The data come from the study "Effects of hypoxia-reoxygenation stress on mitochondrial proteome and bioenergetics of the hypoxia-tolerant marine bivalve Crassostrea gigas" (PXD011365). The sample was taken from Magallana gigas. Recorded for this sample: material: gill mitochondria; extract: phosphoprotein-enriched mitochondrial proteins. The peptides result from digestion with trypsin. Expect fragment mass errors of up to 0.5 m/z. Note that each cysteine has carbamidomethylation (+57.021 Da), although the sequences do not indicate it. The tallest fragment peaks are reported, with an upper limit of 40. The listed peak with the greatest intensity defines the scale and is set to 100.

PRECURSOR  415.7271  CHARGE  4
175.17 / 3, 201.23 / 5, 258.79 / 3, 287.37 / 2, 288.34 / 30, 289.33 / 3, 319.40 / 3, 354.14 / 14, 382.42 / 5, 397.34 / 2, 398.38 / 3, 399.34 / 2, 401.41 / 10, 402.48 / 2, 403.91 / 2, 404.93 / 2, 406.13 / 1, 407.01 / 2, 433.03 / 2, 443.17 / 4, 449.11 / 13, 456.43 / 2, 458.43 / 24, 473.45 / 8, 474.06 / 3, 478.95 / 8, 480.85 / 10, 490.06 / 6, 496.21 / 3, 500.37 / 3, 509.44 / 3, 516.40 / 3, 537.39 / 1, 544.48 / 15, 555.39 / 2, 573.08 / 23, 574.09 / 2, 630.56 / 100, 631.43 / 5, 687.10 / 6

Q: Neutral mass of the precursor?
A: 1658.879 Da; that is (m/z − 1.00728) times 4.

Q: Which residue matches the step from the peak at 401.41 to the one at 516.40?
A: Peak-to-peak difference 114.99; matches aspartate (D), residue mass 115.03.

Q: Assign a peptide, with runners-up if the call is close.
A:
* YKEVVHLSMGDILR	high

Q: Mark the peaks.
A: 630.56 (b11++), 288.34 (y2), 458.43 (b12+++), 573.08 (b10++), 544.48 (b9++), 401.41 (y3), 478.95 (b8++), 687.10 (b12++), 201.23 (y3++), 175.17 (y1), 516.40 (y4), 258.79 (y4++), 555.39 (y5-H2O), 402.48 (y3 isotope)

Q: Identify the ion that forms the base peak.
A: The signal at m/z 630.56 corresponds to b11++, namely the first 11 residues (YKEVVHLSMGD), charge 2+.

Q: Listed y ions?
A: y1, y2, y3 and y4.

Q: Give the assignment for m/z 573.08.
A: At m/z 573.08 the ion is b10++, which denotes the first 10 residues (YKEVVHLSMG), charge 2+.

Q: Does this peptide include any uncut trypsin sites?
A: Missed cleavages: 1; C-terminal to K2.